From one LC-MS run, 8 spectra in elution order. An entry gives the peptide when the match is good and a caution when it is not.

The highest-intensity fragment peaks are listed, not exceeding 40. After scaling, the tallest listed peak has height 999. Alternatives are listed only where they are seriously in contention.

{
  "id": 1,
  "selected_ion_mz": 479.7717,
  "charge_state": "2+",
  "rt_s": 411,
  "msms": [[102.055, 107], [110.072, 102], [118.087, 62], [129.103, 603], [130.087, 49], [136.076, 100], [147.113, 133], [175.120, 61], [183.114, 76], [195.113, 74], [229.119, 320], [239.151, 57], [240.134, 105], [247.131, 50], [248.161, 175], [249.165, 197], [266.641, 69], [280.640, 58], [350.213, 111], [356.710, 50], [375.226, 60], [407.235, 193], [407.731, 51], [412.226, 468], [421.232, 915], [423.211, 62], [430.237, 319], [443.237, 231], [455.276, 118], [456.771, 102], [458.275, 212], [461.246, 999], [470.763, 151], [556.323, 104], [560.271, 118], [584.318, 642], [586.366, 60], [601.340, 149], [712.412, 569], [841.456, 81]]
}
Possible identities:
* VRQAEKEV - 99%
Explained peaks: 102.055 is immonium E; 118.087 is y1; 229.119 is y2-H2O; 239.151 is b2-NH3; 247.131 is y2; 356.710 is b6++; 375.226 is y3; 412.226 is b7-H2O++; 421.232 is b7++; 430.237 is y7++; 455.276 is b4; 470.763 is prec-H2O++; 556.323 is a5; 584.318 is b5; 712.412 is b6; 841.456 is b7
Likely also present: RHEHYEKPSVR (3+, m/z 479.92): 175.120 is y1; 423.211 is b3; 458.275 is y4; 560.271 is b4; 586.366 is y5

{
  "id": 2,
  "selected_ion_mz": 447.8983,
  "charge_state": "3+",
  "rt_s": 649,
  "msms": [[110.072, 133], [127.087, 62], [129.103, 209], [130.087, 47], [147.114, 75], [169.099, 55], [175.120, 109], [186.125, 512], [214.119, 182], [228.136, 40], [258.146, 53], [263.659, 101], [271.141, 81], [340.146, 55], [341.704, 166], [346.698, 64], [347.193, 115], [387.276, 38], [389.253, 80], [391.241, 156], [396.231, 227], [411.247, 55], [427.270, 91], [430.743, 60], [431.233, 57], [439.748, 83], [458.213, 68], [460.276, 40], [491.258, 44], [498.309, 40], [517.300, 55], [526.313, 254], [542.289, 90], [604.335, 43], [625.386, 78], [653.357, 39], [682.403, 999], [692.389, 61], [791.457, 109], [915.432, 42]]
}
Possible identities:
* KAGVAPEM(ox)MVHR - 85%
Explained peaks: 110.072 is immonium H; 175.120 is y1; 411.247 is y3; 427.270 is b5; 458.213 is y7++; 542.289 is y4; 653.357 is b7; 915.432 is y7

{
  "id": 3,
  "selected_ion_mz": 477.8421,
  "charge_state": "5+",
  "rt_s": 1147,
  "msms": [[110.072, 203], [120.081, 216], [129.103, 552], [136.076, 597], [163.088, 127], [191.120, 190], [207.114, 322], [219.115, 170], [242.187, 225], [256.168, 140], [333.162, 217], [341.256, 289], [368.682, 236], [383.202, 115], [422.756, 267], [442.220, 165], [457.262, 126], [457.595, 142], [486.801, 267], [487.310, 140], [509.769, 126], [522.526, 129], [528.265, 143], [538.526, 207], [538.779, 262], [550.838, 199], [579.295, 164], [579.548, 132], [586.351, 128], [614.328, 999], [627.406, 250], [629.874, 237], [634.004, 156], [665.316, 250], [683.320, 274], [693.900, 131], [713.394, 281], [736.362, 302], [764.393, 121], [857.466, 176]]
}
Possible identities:
* AYDHHM(ox)LDQSAQKIVETARR - 90%
Explained peaks: 110.072 is immonium H; 136.076 is immonium Y; 207.114 is a2; 341.256 is internal KIV; 422.756 is y7++; 486.801 is y8++; 550.838 is y9++; 586.351 is y10++; 614.328 is y5-H2O; 629.874 is y11++; 693.900 is y12++; 713.394 is y6-H2O

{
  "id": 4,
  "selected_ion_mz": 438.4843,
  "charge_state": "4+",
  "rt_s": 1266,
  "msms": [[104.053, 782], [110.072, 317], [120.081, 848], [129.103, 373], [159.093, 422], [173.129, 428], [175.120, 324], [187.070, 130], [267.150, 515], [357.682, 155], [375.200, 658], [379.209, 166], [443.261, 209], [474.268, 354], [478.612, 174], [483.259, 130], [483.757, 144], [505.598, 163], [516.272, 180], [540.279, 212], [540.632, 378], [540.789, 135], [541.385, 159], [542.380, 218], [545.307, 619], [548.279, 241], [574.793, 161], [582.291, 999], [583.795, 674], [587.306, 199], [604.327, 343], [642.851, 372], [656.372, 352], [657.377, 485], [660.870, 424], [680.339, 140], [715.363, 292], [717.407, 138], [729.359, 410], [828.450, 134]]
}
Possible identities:
* MGEILKNHLQAHFGR - 90%
Explained peaks: 104.053 is immonium M; 110.072 is immonium H; 120.081 is immonium F; 175.120 is y1; 379.209 is y3; 478.612 is y12+++; 483.259 is y8++; 483.757 is y8++ isotope; 516.272 is y4; 540.279 is y9++; 540.632 is y14+++; 587.306 is y5; 604.327 is y10++; 660.870 is y11++; 715.363 is y6; 717.407 is y12++; 828.450 is y7

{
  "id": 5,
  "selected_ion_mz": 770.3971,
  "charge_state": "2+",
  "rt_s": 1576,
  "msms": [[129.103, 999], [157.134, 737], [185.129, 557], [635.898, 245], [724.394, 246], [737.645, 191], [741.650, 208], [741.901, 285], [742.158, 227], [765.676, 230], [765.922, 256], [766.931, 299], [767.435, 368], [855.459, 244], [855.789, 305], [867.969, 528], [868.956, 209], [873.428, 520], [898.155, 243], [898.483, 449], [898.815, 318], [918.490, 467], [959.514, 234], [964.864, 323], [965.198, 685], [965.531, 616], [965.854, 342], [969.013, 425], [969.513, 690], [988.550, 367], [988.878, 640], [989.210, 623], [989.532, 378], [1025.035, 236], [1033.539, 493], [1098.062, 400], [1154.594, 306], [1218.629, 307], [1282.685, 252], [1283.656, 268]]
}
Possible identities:
* VIGPNSVGMINPGER - 60%
Explained peaks: 724.394 is b8; 873.428 is y8; 1218.629 is b13-H2O

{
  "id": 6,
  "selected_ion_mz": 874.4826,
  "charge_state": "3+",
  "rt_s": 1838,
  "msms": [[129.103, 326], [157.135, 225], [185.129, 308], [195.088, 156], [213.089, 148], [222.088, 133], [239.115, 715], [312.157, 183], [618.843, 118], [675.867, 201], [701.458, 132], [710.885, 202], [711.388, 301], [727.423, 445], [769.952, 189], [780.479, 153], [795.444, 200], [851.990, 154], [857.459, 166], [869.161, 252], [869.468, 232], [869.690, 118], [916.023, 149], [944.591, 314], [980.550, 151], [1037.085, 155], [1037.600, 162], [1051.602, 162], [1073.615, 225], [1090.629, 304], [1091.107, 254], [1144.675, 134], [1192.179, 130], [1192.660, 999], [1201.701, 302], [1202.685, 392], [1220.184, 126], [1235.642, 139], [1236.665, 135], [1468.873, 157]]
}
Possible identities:
* ALEEPLRQIANNAGAEGSVVVEKVK - 90%
Explained peaks: 129.103 is y1-H2O; 157.135 is a2; 185.129 is b2; 701.458 is y6; 710.885 is b13++; 711.388 is b13++ isotope; 944.591 is y9; 1073.615 is y10; 1144.675 is y11; 1201.701 is y12

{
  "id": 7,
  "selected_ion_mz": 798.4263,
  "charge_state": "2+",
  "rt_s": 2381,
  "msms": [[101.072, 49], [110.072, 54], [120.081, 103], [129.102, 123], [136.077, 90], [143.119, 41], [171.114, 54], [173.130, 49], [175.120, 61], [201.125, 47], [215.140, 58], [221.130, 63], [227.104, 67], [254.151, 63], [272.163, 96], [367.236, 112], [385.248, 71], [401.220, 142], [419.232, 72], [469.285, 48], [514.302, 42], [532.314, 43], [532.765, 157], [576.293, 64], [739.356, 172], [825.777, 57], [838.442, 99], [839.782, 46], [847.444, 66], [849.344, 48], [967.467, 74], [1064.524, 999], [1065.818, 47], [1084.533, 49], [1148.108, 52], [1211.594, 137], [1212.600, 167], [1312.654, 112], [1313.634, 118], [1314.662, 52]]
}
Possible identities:
* LGITFPEVYAMQAR - 90%
Explained peaks: 101.072 is immonium Q; 120.081 is immonium F; 136.077 is immonium Y; 143.119 is a2; 171.114 is b2; 175.120 is y1; 215.140 is internal IT; 227.104 is internal PE; 254.151 is internal GIT-H2O; 272.163 is internal GIT; 367.236 is b4-H2O; 385.248 is b4; 419.232 is internal GITF; 514.302 is b5-H2O; 532.314 is b5; 532.765 is y9++; 576.293 is y5; 739.356 is y6; 967.467 is y8; 1064.524 is y9; 1211.594 is y10; 1212.600 is y10 isotope; 1312.654 is y11

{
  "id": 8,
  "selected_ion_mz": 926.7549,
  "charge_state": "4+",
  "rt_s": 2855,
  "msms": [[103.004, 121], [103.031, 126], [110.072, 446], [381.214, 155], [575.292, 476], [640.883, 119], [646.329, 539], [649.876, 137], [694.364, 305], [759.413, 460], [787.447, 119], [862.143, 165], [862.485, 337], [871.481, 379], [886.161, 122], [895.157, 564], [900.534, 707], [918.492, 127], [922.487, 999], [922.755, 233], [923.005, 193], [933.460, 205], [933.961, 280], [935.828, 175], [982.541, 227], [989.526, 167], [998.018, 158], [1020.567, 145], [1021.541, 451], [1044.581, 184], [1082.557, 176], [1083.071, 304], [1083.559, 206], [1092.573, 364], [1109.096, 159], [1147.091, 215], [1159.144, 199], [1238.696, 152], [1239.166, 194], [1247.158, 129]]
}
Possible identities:
* VAIREFALPTLSIEGLKSLYDTGHAVYLAGAGNTR - 90%
Explained peaks: 110.072 is immonium H; 575.292 is y6; 640.883 is b12-H2O++; 646.329 is y7; 649.876 is b12++; 694.364 is y14++; 759.413 is y8; 787.447 is b7; 871.481 is b24+++; 895.157 is b25+++; 900.534 is b8; 922.487 is y9; 933.460 is y18++; 933.961 is y18++ isotope; 982.541 is b27+++; 1021.541 is y10; 1082.557 is y21++; 1092.573 is y11; 1147.091 is y22++; 1159.144 is b21++; 1247.158 is y24++

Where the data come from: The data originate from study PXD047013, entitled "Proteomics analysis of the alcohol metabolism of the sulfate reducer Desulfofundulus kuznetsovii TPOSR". Organism: Desulfofundulus sp. TPOSR. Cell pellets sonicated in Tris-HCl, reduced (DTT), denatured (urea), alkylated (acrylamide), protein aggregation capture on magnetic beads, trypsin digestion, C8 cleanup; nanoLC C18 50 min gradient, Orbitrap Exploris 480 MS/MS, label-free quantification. The sample: strain: TPOSR (DSM 110707); genome: GCF_011393055.1; material: cells; treatment: lactate (20 mM) as electron donor; time: mid-exponential phase. Protease for the digest: trypsin. Tandem mass spectra were obtained on Orbitrap Exploris 480 by means of HCD fragmentation.